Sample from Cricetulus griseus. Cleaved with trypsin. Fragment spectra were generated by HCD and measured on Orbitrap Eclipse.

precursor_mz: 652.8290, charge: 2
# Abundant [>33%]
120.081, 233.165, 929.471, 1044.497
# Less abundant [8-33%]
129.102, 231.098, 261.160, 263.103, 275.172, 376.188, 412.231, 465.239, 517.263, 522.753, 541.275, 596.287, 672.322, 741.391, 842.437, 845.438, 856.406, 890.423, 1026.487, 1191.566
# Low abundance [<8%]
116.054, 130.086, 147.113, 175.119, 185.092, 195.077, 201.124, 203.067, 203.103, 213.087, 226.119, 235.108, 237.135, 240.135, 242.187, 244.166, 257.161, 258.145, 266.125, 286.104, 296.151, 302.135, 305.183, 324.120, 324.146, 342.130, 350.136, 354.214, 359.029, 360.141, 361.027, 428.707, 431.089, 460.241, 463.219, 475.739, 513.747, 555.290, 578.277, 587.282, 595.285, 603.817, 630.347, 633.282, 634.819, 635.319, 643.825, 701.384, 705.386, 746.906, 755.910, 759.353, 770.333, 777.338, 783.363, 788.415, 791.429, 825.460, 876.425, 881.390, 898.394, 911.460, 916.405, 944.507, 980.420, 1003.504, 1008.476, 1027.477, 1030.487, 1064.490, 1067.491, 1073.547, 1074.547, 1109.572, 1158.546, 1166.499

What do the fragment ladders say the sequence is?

Precursor m/z = 652.8290, charge = 2+, neutral mass = 1303.643 Da.

y fragments, read from the C-terminus, starting with one water and one proton (19.018):
y1 147.113: +128.095 = K
y2 275.172: +128.059 = Q
y3 412.231: +137.059 = H
y4 541.275: +129.044 = E
y6 741.391: +200.116 = possibly L/I + S, or T + V
y7 842.437: +101.046 = T
y8 929.471: +87.034 = S
y9 1044.497: +115.026 = D
y10 1191.566: +147.069 = F
From the final y ion to the full peptide (MH+): 113.08 = L/I

b series (read from the N-terminus; start 1.007, a proton):
b2 261.160: +260.153 = possibly F + L/I
b3 376.188: +115.028 = D
b4 463.219: +87.031 = S
b ion 1030.487: +567.268 = residues not identified by this step
b ion 1158.546: +128.059 = Q
Delta (MH+ - H2O - last b): 128.09 = K

Together the steps give LFDST(200.116 Da)EHQK, with each open stretch written as its mass. Leu and Ile weigh the same, so both are written L.

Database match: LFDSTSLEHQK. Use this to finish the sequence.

The gap of 200.116 is SL, calculated 200.116.
Peptide mass: 1303.641 Da (calculated).

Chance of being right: 99%
Fragment annotation:
147.113 y1
275.172 y2
412.231 y3
541.275 y4
741.391 y6
842.437 y7
929.471 y8
465.239 y8 2+
1044.497 y9
522.753 y9 2+
1191.566 y10
596.287 y10 2+
261.160 b2
376.188 b3
463.219 b4
1030.487 b9
1158.546 b10
129.102 y1-H2O
130.086 y1-NH3
257.161 y2-H2O
258.145 y2-NH3
911.460 y8-H2O
1026.487 y9-H2O
1027.477 y9-NH3
513.747 y9-H2O 2+
587.282 y10-H2O 2+
233.165 a2
643.825 p-H2O 2+
201.124 SL internal
203.067 DS internal
235.108 FD-CO internal
263.103 FD internal
266.125 HQ internal
350.136 FDS internal
120.081 imm. F
Further peaks fit a co-eluting peptide: TEAILEDEQTR, charge 2, m/z 652.82; its peaks: y1 175.119, b2 231.098, b3 302.135, y6 777.338, y7 890.423, y8 1003.504, y9 1074.547